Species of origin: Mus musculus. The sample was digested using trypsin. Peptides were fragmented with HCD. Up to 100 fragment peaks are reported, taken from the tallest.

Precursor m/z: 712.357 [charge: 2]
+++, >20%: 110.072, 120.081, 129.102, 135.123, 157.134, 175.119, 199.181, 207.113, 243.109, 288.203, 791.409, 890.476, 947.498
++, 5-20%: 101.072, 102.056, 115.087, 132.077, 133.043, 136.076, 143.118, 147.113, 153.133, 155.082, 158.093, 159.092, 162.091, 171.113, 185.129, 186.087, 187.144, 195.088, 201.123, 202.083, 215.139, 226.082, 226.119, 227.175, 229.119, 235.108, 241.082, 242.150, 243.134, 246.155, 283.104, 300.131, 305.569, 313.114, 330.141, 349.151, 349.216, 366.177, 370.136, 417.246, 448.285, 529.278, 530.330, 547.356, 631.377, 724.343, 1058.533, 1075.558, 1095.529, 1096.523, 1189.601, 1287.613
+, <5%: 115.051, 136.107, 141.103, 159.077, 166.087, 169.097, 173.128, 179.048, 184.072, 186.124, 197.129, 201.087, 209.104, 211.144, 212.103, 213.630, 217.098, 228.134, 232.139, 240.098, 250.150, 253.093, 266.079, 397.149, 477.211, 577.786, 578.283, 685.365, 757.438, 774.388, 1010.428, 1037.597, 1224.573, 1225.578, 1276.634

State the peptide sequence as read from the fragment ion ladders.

The precursor sits at m/z 712.357 with charge 2+, so the neutral mass is 1422.699 Da.

y ions, from the C-terminus, starting at water plus a proton (19.018):
y1 175.119: +156.101 = R
y2 288.203: +113.084 = L/I
y3 417.246: +129.043 = E
y4 530.330: +113.084 = L/I
y5 631.377: +101.047 = T
y6 791.409: +160.032 = C(+57.02)
y7 890.476: +99.067 = V
y8 947.498: +57.022 = G
y9 1075.558: +128.060 = Q
y10 1189.601: +114.043 = N
y11 1276.634: +87.033 = S
Intact peptide (MH+) less the final y ion: 147.07 = F

b-ion ladder, read starting at the N-terminus, from a single proton (1.007):
b2 235.108: +234.101 = maybe A + Y, or F + S, or H + P; order not shown
b3 349.151: +114.043 = N
b4 477.211: +128.060 = Q

For the matched peptide, FSNQGVC[Carbamidomethyl]TLEIR, the calculated mass is 1422.693 Da. Note that the steps do not separate L from I.

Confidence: almost certain, 99%
Assigned peaks:
immonium Q 101.07
immonium E 102.06
immonium F 120.08
immonium C(cam) 133.04
y1-NH3 158.09
y1 175.12
int SN-H2O 184.07
int QG 186.09
int TL-CO 187.14
int TL-H2O 197.13
int SN 202.08
a2 207.11
int TL 215.14
b2-H2O 217.10
b2 235.11
int NQ 243.11
int LE 243.13
y2 288.20
int NQG 300.13
int SNQ 330.14
b3 349.15
y3 417.25
b4 477.21
y9-H2O^2 529.28
y4 530.33
y5 631.38
y6-NH3 774.39
y6 791.41
y7 890.48
y8 947.50
y9-NH3 1058.53
y9 1075.56
y10 1189.60
y11 1276.63